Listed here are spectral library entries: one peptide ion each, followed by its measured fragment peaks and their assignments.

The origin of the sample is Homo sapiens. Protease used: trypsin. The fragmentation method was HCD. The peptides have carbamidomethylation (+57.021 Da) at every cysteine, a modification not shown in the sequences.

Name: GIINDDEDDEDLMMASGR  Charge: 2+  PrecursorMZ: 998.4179
Mz 102.06 Int 54 immonium E
Mz 119.05 Int 57
Mz 143.12 Int 460 a2
Mz 147.11 Int 150
Mz 171.11 Int 398 b2
Mz 175.12 Int 94 y1
Mz 185.09 Int 92
Mz 203.10 Int 92
Mz 213.09 Int 72
Mz 215.14 Int 214
Mz 228.13 Int 259 int(IN)
Mz 230.08 Int 252 int(ND)
Mz 231.10 Int 58
Mz 232.14 Int 294 y2
Mz 243.13 Int 183
Mz 284.20 Int 194 b3
Mz 314.13 Int 94
Mz 319.17 Int 802 y3
Mz 326.17 Int 57
Mz 332.15 Int 75
Mz 343.16 Int 212 int(IND)
Mz 344.18 Int 69
Mz 345.10 Int 195 int(NDD)
Mz 346.29 Int 59
Mz 355.16 Int 57
Mz 390.21 Int 953 y4
Mz 391.21 Int 209
Mz 397.21 Int 61
Mz 409.21 Int 85
Mz 427.22 Int 199
Mz 445.23 Int 68
Mz 458.19 Int 81 int(INDD)
Mz 474.15 Int 53
Mz 484.24 Int 322
Mz 521.25 Int 823 y5
Mz 538.25 Int 217
Mz 546.27 Int 64
Mz 556.26 Int 256
Mz 574.27 Int 64
Mz 597.33 Int 61
Mz 652.29 Int 574 y6
Mz 765.37 Int 384 y7
Mz 829.37 Int 60
Mz 854.41 Int 80
Mz 880.40 Int 360 y8
Mz 1009.44 Int 303 y9
Mz 1011.47 Int 60
Mz 1124.46 Int 387 y10
Mz 1185.62 Int 69
Mz 1196.57 Int 276
Mz 1239.50 Int 506 y11
Mz 1311.60 Int 999
Mz 1351.53 Int 75 y12-NH3
Mz 1368.53 Int 291 y12
Mz 1401.64 Int 59
Mz 1424.69 Int 534
Mz 1483.55 Int 288 y13
Mz 1484.57 Int 311
Mz 1485.55 Int 86
Mz 1598.58 Int 294 y14
Mz 1654.76 Int 63
Mz 1695.63 Int 70 y15-NH3
Mz 1712.65 Int 434 y15
Mz 1713.64 Int 520 y15 isotope
Chance of being right: 99%

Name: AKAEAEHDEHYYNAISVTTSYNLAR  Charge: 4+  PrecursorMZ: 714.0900
Mz 101.07 Int 108
Mz 110.07 Int 226 immonium H
Mz 115.09 Int 99
Mz 120.08 Int 271
Mz 127.09 Int 289 b3-H2O^2
Mz 129.10 Int 862
Mz 130.09 Int 146
Mz 133.04 Int 221
Mz 136.08 Int 548 immonium Y
Mz 147.11 Int 182
Mz 155.08 Int 256
Mz 157.13 Int 124
Mz 158.09 Int 108 y1-NH3
Mz 159.11 Int 164
Mz 173.09 Int 82
Mz 173.13 Int 80
Mz 175.12 Int 440 y1
Mz 183.11 Int 137 b2-NH3
Mz 185.09 Int 84
Mz 187.14 Int 141
Mz 200.14 Int 141 b2
Mz 201.12 Int 106
Mz 212.10 Int 147
Mz 215.14 Int 115
Mz 217.14 Int 152
Mz 226.12 Int 85
Mz 228.13 Int 76
Mz 232.14 Int 180
Mz 246.16 Int 105 y2
Mz 278.11 Int 105
Mz 315.11 Int 177
Mz 459.27 Int 172
Mz 473.28 Int 166 y4
Mz 520.22 Int 88 b13^3
Mz 520.56 Int 145 b13^3 isotope
Mz 543.90 Int 87 b14^3
Mz 559.74 Int 92 b10^2
Mz 622.33 Int 178
Mz 627.28 Int 97
Mz 636.35 Int 248 y5
Mz 641.28 Int 92 b11^2
Mz 674.39 Int 999
Mz 680.26 Int 95
Mz 723.38 Int 429 y6
Mz 769.40 Int 189
Mz 779.83 Int 292 b13^2
Mz 815.35 Int 401 b14^2
Mz 816.34 Int 87
Mz 824.42 Int 438 y7
Mz 856.43 Int 496
Mz 870.50 Int 106
Mz 889.46 Int 116
Mz 890.44 Int 74
Mz 906.40 Int 126 b16-H2O^2
Mz 925.47 Int 337 y8
Mz 985.47 Int 387
Mz 987.51 Int 99
Mz 1024.56 Int 61 y9
Mz 1076.55 Int 113
Mz 1111.58 Int 162 y10
Mz 1112.57 Int 88
Mz 1113.54 Int 277
Mz 1114.51 Int 133
Mz 1273.56 Int 119
Chance of being right: 99%